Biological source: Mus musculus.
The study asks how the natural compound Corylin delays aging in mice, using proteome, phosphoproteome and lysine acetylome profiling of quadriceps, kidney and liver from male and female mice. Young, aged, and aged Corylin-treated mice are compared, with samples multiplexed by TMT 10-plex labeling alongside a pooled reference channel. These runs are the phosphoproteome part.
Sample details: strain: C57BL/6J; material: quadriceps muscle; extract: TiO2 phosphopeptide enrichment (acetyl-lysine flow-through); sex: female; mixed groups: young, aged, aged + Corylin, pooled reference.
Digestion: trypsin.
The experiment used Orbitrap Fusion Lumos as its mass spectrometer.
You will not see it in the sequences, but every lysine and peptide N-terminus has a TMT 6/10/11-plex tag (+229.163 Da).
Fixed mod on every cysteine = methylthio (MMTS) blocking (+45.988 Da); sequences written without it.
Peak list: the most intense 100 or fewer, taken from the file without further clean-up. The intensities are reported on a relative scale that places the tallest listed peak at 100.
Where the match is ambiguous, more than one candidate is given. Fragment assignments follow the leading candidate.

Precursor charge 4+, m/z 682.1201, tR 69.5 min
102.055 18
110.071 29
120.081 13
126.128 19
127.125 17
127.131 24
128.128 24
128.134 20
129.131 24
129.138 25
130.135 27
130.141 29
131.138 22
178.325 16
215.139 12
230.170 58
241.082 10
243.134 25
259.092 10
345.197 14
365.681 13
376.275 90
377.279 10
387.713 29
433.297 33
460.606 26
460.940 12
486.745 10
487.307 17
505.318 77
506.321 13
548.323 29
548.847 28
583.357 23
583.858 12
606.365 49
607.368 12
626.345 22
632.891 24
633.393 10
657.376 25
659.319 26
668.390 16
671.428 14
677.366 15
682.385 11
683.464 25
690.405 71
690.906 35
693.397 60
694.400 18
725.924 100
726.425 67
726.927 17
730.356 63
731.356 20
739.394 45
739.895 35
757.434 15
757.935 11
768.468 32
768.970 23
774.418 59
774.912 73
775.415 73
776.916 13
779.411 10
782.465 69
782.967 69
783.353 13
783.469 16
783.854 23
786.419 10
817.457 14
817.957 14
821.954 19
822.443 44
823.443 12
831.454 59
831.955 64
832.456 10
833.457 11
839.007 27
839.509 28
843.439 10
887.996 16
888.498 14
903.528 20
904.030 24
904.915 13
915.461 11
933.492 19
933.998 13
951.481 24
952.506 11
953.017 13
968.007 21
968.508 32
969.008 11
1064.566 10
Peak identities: 102.055: immonium E | 126.128: reporter | 127.125: reporter | 127.131: reporter | 128.128: reporter | 128.134: reporter | 129.131: reporter | 129.138: reporter | 130.135: reporter | 130.141: reporter | 131.138: reporter | 215.139: int LE-CO | 230.170: cleaved tag | 241.082: int EE-H2O | 243.134: int LE | 259.092: int EE | 376.275: y1 | 377.279: y1 isotope | 487.307: y2-H2O | 505.318: y2 | 506.321: y2 isotope | 548.847: b7^2 | 583.357: b8-H3PO4^2 | 583.858: b8-H3PO4^2 isotope | 606.365: y3 | 607.368: y3 isotope | 626.345: b5 | 632.891: b9-H3PO4^2 | 633.393: b9-H3PO4^2 isotope | 690.405: b10-H3PO4^2 | 690.906: b10-H3PO4^2 isotope | 693.397: y4 | 694.400: y4 isotope | 725.924: b11-H3PO4^2 | 726.425: b11-H3PO4^2 isotope | 726.927: b11-H3PO4^2 2nd isotope | 739.394: b10^2 | 739.895: b10^2 isotope | 774.912: b11^2 | 775.415: b11^2 isotope | 782.465: b12-H3PO4^2 | 782.967: b12-H3PO4^2 isotope | 783.469: b12-H3PO4^2 2nd isotope | 822.443: y5 | 823.443: y5 isotope | 831.454: b12^2 | 831.955: b12^2 isotope | 832.456: b12^2 2nd isotope | 839.007: b13-H3PO4^2 | 839.509: b13-H3PO4^2 isotope | 887.996: b13^2 | 888.498: b13^2 isotope | 903.528: b14-H3PO4^2 | 904.030: b14-H3PO4^2 isotope | 951.481: y6 | 1064.566: y7
Sequence: GPAGNLKS(+79.97)VDAILEESTEK (0.98)
Modifications: phosphorylation on S8
Formula: C107[13C]12H201N25[15N]3O41P
Calculated monoisotopic mass: 2724.4555 Da
Error: -1.6 ppm
Intensity explained: 68%
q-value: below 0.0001
From protein: Ubiquitin carboxyl-terminal hydrolase 47 (Usp47, Q8BY87)
Taxon: Mus musculus